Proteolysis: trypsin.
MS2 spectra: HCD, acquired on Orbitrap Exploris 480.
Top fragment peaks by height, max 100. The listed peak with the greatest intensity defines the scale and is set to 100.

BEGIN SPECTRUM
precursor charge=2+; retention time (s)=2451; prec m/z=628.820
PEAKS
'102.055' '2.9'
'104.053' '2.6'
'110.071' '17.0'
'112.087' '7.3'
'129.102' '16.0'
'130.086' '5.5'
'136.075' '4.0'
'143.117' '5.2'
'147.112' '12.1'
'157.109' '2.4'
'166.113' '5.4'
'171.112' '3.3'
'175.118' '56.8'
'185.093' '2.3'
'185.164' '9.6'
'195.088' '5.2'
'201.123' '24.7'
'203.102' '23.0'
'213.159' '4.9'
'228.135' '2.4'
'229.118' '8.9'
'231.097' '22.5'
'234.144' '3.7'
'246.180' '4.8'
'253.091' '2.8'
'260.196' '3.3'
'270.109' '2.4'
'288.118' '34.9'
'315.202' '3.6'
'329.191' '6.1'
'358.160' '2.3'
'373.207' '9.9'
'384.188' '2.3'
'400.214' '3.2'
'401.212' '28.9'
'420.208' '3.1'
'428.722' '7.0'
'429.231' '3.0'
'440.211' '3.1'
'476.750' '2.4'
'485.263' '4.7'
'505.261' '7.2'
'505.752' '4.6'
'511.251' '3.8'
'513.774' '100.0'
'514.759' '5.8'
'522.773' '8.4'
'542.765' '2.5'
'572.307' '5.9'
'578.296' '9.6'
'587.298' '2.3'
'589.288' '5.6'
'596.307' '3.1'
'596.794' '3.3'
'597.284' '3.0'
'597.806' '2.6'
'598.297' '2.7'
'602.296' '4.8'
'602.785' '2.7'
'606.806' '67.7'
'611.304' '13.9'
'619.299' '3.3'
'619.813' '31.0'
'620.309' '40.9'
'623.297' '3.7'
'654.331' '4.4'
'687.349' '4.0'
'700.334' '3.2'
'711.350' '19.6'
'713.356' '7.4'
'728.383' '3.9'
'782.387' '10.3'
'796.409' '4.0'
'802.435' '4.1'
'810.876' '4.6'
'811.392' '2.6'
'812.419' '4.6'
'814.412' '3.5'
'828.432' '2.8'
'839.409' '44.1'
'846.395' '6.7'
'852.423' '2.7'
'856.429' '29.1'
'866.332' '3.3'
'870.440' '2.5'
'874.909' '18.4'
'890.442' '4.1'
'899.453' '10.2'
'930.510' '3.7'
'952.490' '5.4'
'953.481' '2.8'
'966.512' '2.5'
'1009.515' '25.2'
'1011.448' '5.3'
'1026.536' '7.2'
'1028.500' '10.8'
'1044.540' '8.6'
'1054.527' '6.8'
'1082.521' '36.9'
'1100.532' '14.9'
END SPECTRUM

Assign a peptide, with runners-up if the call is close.
1. TEGLGAGNRPER: 99%

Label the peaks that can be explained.
513.774 = y10++ | 175.118 = y1+ | 839.409 = b9-NH3+ | 620.309 = precursor-NH3++ | 1082.521 = b11+ | 288.118 = b3+ | 619.813 = precursor-H2O++ | 856.429 = b9+ | 401.212 = y3+ | 1009.515 = y10-NH3+ | 203.102 = a2+ | 231.097 = b2+ | 711.350 = y6-NH3+ | 782.387 = y7-NH3+ | 578.296 = y11++ | 112.087 = R-NH3 immonium | 505.261 = y10-NH3++ | 1026.536 = y10+ | 428.722 = b9++ | 1054.527 = a11+ | 952.490 = y9-NH3+ | 143.117 = GL-CO internal | 485.263 = y9++ | 654.331 = y5-NH3+ | 728.383 = y6+ | 511.251 = b6-H2O+ | 171.112 = GL internal | 400.214 = y7++ | 700.334 = b8+ | 440.211 = b5-H2O+ | 420.208 = b9-NH3++ | 102.055 = E immonium | 828.432 = a9+ | 953.481 = b10+ | 228.135 = GLG internal | 157.109 = y1-H2O+ | 476.750 = y9-NH3++ | 270.109 = b3-H2O+ | 384.188 = y3-NH3+

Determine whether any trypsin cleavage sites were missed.
No missed sites.

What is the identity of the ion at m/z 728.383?
At m/z 728.383: y6+, corresponding to the last 6 residues (GNRPER), charge 1+.

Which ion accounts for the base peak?
m/z 513.774: y10++, the last 10 residues (GLGAGNRPER), charge 2+.

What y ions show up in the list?
y1, y3, y6, y7, y9, y10 and y11.